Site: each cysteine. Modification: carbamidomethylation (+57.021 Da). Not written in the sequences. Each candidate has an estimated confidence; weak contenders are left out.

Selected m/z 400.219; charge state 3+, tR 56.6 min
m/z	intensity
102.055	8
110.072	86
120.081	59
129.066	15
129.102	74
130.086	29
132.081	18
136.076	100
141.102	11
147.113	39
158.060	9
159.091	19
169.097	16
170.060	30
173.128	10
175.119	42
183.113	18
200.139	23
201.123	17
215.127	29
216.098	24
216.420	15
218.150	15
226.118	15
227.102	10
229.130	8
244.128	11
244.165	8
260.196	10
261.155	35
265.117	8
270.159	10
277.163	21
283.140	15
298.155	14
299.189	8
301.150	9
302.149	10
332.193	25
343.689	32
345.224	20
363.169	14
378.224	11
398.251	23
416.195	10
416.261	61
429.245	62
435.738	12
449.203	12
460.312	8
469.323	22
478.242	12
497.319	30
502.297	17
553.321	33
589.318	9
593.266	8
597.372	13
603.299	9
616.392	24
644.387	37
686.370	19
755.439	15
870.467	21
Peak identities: 147.113 y1 | 260.196 y2 | 460.312 y4 | 597.372 y5 | 299.189 y5++ | 755.439 y7 | 378.224 y7++ | 870.467 y8 | 435.738 y8++ | 216.098 b2 | 129.102 y1-H2O | 130.086 y1-NH3 | 110.072 imm H
Peptide matches: {"TNIDGTHSLLK": "firm, 99%"}
Mods: none | Calculated mass: 1197.6354 Da | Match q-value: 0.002
Looks chimeric with: RLQVFHAVAR (3+, m/z 399.57): 175.119 y1 | 345.224 y3 | 398.251 b3 | 416.261 y4 | 497.319 b4 | 553.321 y5 | 644.387 b5

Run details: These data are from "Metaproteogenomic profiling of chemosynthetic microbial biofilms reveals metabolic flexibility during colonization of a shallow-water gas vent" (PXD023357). Experimental condition: organism: microbial mat metagenome (Epsilon- and Gammaproteobacteria); material: filamentous microbial biofilm; setting: shallow-water marine gas vent, about 3 m depth; extract: total protein, Laemmli buffer and urea, in-gel trypsin digest; method: label-free nanoLC-MS/MS, C18, Q Exactive HF, data-dependent acquisition. Cleavage enzyme: trypsin.